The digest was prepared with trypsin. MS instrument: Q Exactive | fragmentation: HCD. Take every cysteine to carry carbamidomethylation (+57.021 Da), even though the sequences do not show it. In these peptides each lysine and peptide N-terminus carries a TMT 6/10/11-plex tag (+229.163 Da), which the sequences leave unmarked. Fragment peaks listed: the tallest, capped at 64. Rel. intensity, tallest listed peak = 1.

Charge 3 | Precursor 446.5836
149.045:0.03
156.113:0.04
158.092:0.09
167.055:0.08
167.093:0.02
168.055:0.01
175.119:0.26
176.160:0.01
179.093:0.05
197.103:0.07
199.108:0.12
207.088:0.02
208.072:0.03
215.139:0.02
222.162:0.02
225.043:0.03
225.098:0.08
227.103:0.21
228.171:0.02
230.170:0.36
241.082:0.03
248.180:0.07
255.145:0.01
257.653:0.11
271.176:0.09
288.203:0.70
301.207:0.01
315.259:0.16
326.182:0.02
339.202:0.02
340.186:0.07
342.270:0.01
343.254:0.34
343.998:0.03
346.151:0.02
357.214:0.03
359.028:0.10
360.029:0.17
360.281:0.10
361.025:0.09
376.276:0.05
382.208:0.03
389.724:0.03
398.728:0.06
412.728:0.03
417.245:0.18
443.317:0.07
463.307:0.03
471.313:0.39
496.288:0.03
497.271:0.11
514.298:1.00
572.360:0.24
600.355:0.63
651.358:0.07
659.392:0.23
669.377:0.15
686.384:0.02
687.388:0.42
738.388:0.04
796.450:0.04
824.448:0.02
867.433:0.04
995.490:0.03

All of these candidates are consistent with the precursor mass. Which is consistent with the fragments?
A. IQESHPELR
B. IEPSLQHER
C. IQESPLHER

A, namely IQESHPELR. Matched b and y ions per candidate: 16 for A, 3 for B and 10 for C.

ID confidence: 0.99
Fragment annotation: {"175.119": "y1", "288.203": "y2", "417.245": "y3", "514.298": "y4", "257.653": "y4++", "651.358": "y5", "326.182": "y5++", "738.388": "y6", "867.433": "y7", "995.490": "y8", "343.254": "b1", "471.313": "b2", "600.355": "b3", "687.388": "b4", "824.448": "b5", "412.728": "b5++", "158.092": "y1-NH3", "271.176": "y2-NH3", "496.288": "y4-H2O", "497.271": "y4-NH3", "669.377": "b4-H2O", "315.259": "a1", "443.317": "a2", "572.360": "a3", "659.392": "a4", "796.450": "a5", "197.103": "internal-SH-CO", "199.108": "internal-PE-CO", "207.088": "internal-SH-H2O", "225.098": "internal-SH", "227.103": "internal-PE", "340.186": "internal-PEL", "230.170": "tag ion"}